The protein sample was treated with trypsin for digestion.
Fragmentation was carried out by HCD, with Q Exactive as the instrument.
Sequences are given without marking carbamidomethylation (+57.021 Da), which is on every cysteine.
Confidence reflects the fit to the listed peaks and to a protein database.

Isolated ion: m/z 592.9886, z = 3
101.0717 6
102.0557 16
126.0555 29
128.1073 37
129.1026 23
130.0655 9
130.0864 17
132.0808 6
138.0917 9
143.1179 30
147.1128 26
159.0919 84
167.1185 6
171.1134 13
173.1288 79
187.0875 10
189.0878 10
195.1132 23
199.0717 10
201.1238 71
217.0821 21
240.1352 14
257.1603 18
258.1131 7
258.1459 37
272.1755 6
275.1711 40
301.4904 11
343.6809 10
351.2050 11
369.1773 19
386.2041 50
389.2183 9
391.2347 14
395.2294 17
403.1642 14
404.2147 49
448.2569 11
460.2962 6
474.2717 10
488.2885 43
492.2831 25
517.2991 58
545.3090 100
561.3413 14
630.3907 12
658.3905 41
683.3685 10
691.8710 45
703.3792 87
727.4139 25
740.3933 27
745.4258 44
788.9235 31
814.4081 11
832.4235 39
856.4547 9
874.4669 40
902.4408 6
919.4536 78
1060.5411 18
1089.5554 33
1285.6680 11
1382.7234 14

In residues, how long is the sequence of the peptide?
Length: 16 residues.

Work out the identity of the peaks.
147.1128 [y1 +K] | 275.1711 [y2 +Q] | 138.0917 [y2++] | 404.2147 [y3 +E] | 517.2991 [y4 +I] | 703.3792 [y5 +W] | 832.4235 [y6 +E] | 919.4536 [y7 +S] | 1089.5554 [y9 +GL] | 1382.7234 [y12 +PPV] | 691.8710 [y12++] | 740.3933 [y13++ +P] | 788.9235 [y14++ +P] | 201.1238 [b2 +VT] | 395.2294 [b4 +PP] | 492.2831 [b5 +P] | 745.4258 [b8 +PVG] | 129.1026 [y1-H2O] | 130.0864 [y1-NH3] | 257.1603 [y2-H2O] | 258.1459 [y2-NH3] | 386.2041 [y3-H2O] | 343.6809 [y5-NH3++] | 814.4081 [y6-H2O] | 474.2717 [b5-H2O] | 727.4139 [b8-H2O] | 173.1288 [a2] | 143.1179 [internal GL-CO] | 167.1185 [internal PP-CO] | 171.1134 [internal GL] | 189.0878 [internal SE-CO] | 195.1132 [internal PP] | 199.0717 [internal SE-H2O] | 217.0821 [internal SE] | 351.2050 [internal PPVG] | 389.2183 [internal PPPP] | 391.2347 [internal PPPV] | 403.1642 [internal SEW] | 448.2569 [internal PPPVG] | 488.2885 [internal PPPPV] | 545.3090 [internal PPPPVG] | 561.3413 [internal PPPVGL] | 101.0717 [imm Q] | 102.0557 [imm E] | 159.0919 [imm W]

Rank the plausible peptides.
- VTPPPPVGLSEWIEQK	confident

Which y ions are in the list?
y1, y2, y3, y4, y5, y6, y7, y9, y12, y13 and y14.